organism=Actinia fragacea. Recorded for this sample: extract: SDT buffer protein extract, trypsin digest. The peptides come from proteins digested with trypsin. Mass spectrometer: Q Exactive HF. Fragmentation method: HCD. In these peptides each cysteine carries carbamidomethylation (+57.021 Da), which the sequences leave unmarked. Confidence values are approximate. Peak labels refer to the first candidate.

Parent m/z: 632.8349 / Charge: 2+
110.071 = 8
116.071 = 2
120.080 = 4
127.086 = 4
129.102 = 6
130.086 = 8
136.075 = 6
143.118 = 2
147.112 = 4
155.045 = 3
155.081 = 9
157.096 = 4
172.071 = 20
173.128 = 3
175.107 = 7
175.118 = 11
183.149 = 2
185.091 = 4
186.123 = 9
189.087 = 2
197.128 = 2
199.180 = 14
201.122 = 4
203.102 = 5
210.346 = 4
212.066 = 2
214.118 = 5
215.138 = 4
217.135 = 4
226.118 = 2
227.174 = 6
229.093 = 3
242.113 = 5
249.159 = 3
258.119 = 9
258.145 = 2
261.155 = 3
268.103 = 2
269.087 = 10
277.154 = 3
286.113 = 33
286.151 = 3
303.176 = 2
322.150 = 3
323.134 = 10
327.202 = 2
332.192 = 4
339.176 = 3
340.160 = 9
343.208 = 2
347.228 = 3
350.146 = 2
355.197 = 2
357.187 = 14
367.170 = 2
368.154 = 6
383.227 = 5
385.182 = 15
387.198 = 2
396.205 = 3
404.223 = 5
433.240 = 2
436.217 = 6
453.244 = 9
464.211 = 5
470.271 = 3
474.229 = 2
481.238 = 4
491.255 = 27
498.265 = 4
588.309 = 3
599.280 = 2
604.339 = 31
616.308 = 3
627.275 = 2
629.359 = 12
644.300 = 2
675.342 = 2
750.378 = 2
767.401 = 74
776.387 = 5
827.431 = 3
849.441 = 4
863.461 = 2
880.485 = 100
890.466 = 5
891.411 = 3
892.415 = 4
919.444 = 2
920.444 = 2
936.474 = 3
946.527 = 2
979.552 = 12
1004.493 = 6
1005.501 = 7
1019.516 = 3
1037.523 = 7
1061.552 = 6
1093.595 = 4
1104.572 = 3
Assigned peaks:
m/z 175.118: y1
m/z 303.176: y2
m/z 404.223: y3
m/z 491.255: y4
m/z 604.339: y5
m/z 767.401: y6
m/z 880.485: y7
m/z 979.552: y8
m/z 1093.595: y9
m/z 172.071: b2
m/z 286.113: b3
m/z 385.182: b4
m/z 498.265: b5
m/z 286.151: y2-NH3
m/z 387.198: y3-NH3
m/z 474.229: y4-NH3
m/z 750.378: y6-NH3
m/z 863.461: y7-NH3
m/z 155.045: b2-NH3
m/z 268.103: b3-H2O
m/z 269.087: b3-NH3
m/z 367.170: b4-H2O
m/z 368.154: b4-NH3
m/z 481.238: b5-NH3
m/z 644.300: b6-NH3
m/z 258.119: a3
m/z 357.187: a4
m/z 470.271: a5
m/z 173.128: internal-IS-CO
m/z 186.123: internal-NV-CO
m/z 189.087: internal-ST
m/z 201.122: internal-IS
m/z 214.118: internal-NV
m/z 229.093: internal-NN
m/z 249.159: internal-LY-CO
m/z 277.154: internal-LY
m/z 327.202: internal-NVL
m/z 136.075: Imm-Y
Proposed sequence: GNNVLYISTQR, probability 0.99
Chemical formula: C54H89N17O18 | Calculated monoisotopic mass: 1263.6571 Da | Matched intensity: 62% | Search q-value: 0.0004 | Neutral mass: 1263.655 Da